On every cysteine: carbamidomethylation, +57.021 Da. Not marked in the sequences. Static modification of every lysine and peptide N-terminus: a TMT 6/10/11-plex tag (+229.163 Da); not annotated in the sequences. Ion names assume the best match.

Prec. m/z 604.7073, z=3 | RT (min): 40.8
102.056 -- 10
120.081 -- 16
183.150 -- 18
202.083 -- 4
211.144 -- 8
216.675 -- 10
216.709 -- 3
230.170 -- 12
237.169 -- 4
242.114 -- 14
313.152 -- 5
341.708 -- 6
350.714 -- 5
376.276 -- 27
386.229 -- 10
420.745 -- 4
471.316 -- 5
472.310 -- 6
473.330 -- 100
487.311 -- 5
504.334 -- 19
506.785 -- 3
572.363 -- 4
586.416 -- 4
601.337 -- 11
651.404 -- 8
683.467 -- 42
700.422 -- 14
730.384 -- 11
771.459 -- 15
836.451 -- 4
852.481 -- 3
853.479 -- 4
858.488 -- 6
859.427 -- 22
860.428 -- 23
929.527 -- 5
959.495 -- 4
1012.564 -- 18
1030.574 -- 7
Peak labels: 183.150 internal PI-CO, 211.144 internal PI, 230.170 tag ion, 237.169 y2++, 376.276 y1, 471.316 b2, 473.330 y2, 572.363 b3, 586.416 y3, 683.467 y4, 700.422 b4, 771.459 b5, 858.488 b6, 929.527 b7, 1012.564 b8-H2O, 1030.574 b8
ID: LQTQASATVPIPK 99%
Mods: only the fixed ones | Molecular formula: C76[13C]8H144N18[15N]2O23 | Monoisotopic mass: 1811.0922 Da | Mass error: +4.3 ppm | Matched intensity: 58% | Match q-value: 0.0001 | Protein match: Vigilin (Hdlbp, Q9Z1A6) | Location: 147-159 | Organism: Rattus norvegicus | Precursor neutral mass: 1811.100 Da | Order taken from the database: L1-Q2

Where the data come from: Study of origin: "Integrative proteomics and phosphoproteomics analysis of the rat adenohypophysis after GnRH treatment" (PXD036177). The material is from Rattus norvegicus. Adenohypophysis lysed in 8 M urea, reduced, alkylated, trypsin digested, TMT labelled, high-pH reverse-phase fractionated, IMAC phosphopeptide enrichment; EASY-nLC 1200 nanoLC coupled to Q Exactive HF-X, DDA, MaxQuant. Sample conditions: material: adenohypophysis; multiplexed conditions: negative control and GnRH (gonadorelin) treated. Digestion: trypsin. Fragment ions were generated by HCD.